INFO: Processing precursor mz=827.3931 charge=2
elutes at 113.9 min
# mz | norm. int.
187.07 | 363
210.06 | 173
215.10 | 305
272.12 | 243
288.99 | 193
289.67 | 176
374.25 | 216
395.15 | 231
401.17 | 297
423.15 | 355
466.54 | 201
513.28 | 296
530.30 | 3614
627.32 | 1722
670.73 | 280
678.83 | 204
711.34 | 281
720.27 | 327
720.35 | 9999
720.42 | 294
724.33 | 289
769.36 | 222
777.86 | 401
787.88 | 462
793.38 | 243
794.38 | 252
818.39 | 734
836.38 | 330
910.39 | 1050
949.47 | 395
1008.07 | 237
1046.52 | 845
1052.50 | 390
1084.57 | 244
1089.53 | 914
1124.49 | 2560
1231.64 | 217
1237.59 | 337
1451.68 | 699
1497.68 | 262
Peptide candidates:
  VDGEFPGVSVDAGGGLR and a sodium ion in place of a proton (+21.982 Da), position not fixed by the fragments (confidence 40%)
Observed mass: 1652.772 Da
Fragment matches: int(DA) at 187.07; b2 at 215.10; b3 at 272.12; a4 at 395.15; b4 at 423.15; y6-17 at 513.28; y6 at 530.30; y7-18 at 627.32; y15-18(2+) at 711.34; y15(2+) at 720.35; y16(2+) at 777.86; precursor-18(2+) at 818.39; b9 at 910.39; y12 at 1084.57; b11 at 1124.49; y13 at 1231.64

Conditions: The sample under study is from Chlorobaculum tepidum TLS. Conditions of this sample: material: whole cell lysate; time: 40 hours post incubation. The peptides come from proteins digested with trypsin. Fragmentation used: HCD.